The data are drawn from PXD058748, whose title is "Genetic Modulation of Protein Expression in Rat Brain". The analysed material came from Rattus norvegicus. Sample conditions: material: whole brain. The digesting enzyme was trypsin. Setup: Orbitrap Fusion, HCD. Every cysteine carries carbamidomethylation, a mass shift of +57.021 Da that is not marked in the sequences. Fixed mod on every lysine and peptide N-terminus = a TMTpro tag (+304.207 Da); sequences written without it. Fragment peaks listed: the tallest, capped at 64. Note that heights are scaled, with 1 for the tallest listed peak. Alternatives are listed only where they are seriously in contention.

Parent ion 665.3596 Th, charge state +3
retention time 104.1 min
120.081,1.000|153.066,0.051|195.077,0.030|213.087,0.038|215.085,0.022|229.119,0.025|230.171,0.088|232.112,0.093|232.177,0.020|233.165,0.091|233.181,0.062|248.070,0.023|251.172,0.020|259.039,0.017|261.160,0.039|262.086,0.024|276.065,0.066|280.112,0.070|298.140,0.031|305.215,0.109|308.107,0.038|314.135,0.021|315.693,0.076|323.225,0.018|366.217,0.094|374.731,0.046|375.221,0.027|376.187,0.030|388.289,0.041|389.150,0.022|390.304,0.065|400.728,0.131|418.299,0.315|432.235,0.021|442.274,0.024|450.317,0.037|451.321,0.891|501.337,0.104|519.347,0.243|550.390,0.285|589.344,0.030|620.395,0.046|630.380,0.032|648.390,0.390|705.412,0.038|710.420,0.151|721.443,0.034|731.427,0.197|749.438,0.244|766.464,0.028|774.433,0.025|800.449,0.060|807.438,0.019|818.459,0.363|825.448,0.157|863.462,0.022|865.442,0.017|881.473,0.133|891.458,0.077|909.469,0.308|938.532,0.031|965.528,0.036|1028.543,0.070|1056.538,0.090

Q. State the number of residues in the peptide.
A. A total of 11 residues.

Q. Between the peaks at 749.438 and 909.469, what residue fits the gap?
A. The spacing comes out at 160.031. That corresponds to cysteine (C) with carbamidomethylation, residue mass 160.031.

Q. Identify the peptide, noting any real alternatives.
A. LTETCFLDCVK
Match probability: 0.99
Other possibilities: nothing close

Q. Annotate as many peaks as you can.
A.
120.081 imm. F
229.119 internal-LD
233.165 internal-FL-CO
248.070 internal-DC-CO
261.160 internal-FL
262.086 internal-TC
276.065 internal-DC
280.112 internal-CF-CO
305.215 whole tag
308.107 internal-CF
376.187 internal-FLD
389.150 internal-LDC
390.304 a1
418.299 b1
451.321 y1
501.337 b2-H2O
519.347 b2
550.390 y2
620.395 a3
630.380 b3-H2O
648.390 b3
710.420 y3
721.443 a4
731.427 b4-H2O
749.438 b4
807.438 y4-H2O
825.448 y4
881.473 a5
891.458 b5-H2O
909.469 b5
938.532 y5
1028.543 a6
1056.538 b6